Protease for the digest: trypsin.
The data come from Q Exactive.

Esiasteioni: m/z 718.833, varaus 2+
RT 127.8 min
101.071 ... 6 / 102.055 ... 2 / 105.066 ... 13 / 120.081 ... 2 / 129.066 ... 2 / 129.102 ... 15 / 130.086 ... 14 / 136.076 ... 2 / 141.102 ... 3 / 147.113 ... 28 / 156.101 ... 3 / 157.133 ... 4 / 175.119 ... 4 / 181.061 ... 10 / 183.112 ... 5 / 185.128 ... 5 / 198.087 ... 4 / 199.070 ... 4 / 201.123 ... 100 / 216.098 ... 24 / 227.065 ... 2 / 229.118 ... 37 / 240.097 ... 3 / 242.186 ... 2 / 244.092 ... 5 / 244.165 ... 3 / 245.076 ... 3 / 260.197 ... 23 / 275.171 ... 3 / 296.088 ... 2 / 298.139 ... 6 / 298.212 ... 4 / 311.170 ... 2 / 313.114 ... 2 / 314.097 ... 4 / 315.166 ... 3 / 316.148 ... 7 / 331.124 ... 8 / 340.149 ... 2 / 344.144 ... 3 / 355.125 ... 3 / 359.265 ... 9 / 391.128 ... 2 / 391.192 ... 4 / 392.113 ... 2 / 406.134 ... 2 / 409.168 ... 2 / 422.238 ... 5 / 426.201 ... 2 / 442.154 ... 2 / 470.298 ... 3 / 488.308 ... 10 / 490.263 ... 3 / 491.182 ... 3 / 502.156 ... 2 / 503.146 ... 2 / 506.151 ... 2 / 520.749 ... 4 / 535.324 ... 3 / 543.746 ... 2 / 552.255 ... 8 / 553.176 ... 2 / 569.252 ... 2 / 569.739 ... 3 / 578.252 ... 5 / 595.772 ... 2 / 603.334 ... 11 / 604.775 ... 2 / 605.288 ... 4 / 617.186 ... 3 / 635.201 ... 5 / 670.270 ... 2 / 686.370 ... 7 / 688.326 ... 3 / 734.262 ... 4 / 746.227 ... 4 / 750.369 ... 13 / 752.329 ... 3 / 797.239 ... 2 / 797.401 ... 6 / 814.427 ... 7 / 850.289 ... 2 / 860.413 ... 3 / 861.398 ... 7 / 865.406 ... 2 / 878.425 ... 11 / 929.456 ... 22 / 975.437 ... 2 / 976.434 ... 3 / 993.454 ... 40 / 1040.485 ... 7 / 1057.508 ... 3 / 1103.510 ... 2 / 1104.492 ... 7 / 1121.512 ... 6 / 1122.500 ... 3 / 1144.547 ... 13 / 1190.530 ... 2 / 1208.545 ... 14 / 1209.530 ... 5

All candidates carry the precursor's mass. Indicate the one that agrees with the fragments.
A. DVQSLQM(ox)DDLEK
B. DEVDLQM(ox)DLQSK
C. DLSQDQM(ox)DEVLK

Option C.

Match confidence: almost certain, 99%
Explained peaks:
101.071 → immonium Q
102.055 → immonium E
129.102 → y1-H2O
130.086 → y1-NH3
147.113 → y1
198.087 → int. SQ-H2O
201.123 → a2
216.098 → int. SQ
227.065 → int. DE-H2O
229.118 → b2
242.186 → y2-H2O
244.092 → int. QD
245.076 → int. DE
260.197 → y2
298.139 → b3-H2O
313.114 → int. SQD-H2O
316.148 → b3
331.124 → int. SQD
344.144 → int. DEV
359.265 → y3
391.128 → int. DQM(ox)
392.113 → int. M(ox)DE
426.201 → b4-H2O
470.298 → y4-H2O
488.308 → y4
491.182 → int. M(ox)DEV
506.151 → int. DQM(ox)D
552.255 → y9-H2O^2
595.772 → y10-H2O^2
603.334 → y5
604.775 → y10^2
670.270 → b6-NH3
686.370 → y6-CH4SO
750.369 → y6
814.427 → y7-CH4SO
860.413 → y7-H2O
861.398 → y7-NH3
878.425 → y7
929.456 → y8-CH4SO
975.437 → y8-H2O
976.434 → y8-NH3
993.454 → y8
1057.508 → y9-CH4SO
1103.510 → y9-H2O
1104.492 → y9-NH3
1121.512 → y9
1144.547 → y10-CH4SO
1190.530 → y10-H2O
1208.545 → y10